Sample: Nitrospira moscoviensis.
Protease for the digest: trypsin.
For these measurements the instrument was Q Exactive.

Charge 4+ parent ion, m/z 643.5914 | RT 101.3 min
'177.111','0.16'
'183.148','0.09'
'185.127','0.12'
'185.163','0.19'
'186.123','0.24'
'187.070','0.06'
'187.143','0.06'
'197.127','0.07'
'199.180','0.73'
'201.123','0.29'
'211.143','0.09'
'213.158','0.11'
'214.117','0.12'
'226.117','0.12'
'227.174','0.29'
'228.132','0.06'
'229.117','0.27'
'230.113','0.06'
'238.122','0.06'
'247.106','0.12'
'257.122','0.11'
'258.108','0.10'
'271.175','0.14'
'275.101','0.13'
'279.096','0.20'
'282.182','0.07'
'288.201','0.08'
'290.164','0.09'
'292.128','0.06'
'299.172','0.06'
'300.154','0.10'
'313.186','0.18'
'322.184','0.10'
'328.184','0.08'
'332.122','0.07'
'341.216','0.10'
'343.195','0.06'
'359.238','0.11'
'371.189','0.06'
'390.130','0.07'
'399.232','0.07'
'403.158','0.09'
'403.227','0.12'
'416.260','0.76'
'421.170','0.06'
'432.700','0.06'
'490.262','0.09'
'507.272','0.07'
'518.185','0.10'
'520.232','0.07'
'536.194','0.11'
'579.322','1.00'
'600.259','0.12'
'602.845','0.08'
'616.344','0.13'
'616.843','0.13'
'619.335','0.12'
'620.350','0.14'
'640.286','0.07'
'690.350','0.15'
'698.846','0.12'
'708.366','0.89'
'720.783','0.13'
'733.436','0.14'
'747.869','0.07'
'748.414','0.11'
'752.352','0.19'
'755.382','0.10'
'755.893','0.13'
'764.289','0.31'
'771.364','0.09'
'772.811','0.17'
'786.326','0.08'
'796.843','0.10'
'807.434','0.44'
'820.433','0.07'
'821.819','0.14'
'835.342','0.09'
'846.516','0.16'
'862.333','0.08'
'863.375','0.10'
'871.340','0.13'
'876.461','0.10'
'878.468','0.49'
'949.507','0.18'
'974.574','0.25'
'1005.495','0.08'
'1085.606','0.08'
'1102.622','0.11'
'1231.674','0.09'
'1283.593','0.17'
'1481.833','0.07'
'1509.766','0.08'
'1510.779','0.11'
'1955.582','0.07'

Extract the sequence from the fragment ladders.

With m/z 643.5914 and charge 4+, the precursor has a neutral mass of 2570.336 Da.

y fragments, read from the C-terminus, starting with one water and one proton (19.018):
y2 288.201: +269.183 = possibly L/I + R (order not shown)
y3 359.238: +71.037 = A
y4 416.260: +57.022 = G
y5 579.322: +163.062 = Y
y6 708.366: +129.044 = E
y7 807.434: +99.068 = V
y8 878.468: +71.034 = A
y9 949.507: +71.039 = A
Last y ion to MH+: 1621.84 = a stretch that the mass alone does not identify

From the N-terminus, the b series, with one proton (1.007) as its origin:
b2 227.174: +226.167 = possibly L/I + L/I
b3 341.216: +114.042 = N
b? 733.436: +392.220 = a stretch that the mass alone does not identify
b? 846.516: +113.080 = L/I
b? 974.574: +128.058 = Q
b? 1102.622: +128.048 = Q
b? 1231.674: +129.052 = E
b? 1509.766: +278.092 = possibly D + Y, or F + M, or M + M(+15.99) (order not shown)

The complement of y 949.507 lies 113.08 from b 1509.766: L/I

What the steps support is <gap 226.167>N<gap 392.220>LQQE<gap 278.092>LAAVEYGA<gap 269.183>; they leave the rest open. L stands for leucine or isoleucine, which have the same mass.

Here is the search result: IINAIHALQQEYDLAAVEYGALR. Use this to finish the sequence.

226.167 = II (calculated 226.168)
392.220 = AIHA (calculated 392.217)
278.092 = YD (calculated 278.090)
269.183 = LR (calculated 269.185)
Whole peptide: calculated 2570.349 Da, measured 2570.336.

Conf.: firm, 99%
Peak labels:
| m/z | ion |
|---|---|
| 185.127 | int(AI) |
| 199.180 | a2 |
| 201.123 | int(DL-CO) |
| 227.174 | b2 |
| 228.132 | int(IN) |
| 229.117 | int(DL) |
| 230.113 | int(QE-CO) |
| 257.122 | int(QQ) |
| 258.108 | int(QE) |
| 271.175 | y2-NH3 |
| 279.096 | int(YD) |
| 288.201 | y2 |
| 290.164 | y5++ |
| 292.128 | int(YGA) |
| 299.172 | int(INA) |
| 300.154 | int(DLA) |
| 313.186 | int(ALQ) |
| 322.184 | int(AIH) |
| 341.216 | b3 |
| 359.238 | y3 |
| 371.189 | int(DLAA) |
| 399.232 | y4-NH3 |
| 403.158 | int(QEY-H2O) |
| 416.260 | y4 |
| 421.170 | int(QEY) |
| 536.194 | int(QEYD) |
| 579.322 | y5 |
| 616.344 | b11++ |
| 616.843 | b11++ M+1 |
| 690.350 | y6-H2O |
| 708.366 | y6 |
| 733.436 | b7 |
| 755.382 | b13++ |
| 807.434 | y7 |
| 846.516 | b8 |
| 878.468 | y8 |
| 949.507 | y9 |
| 974.574 | b9 |
| 1085.606 | b10-NH3 |
| 1102.622 | b10 |
| 1231.674 | b11 |
| 1509.766 | b13 |
| 1510.779 | b13 M+1 |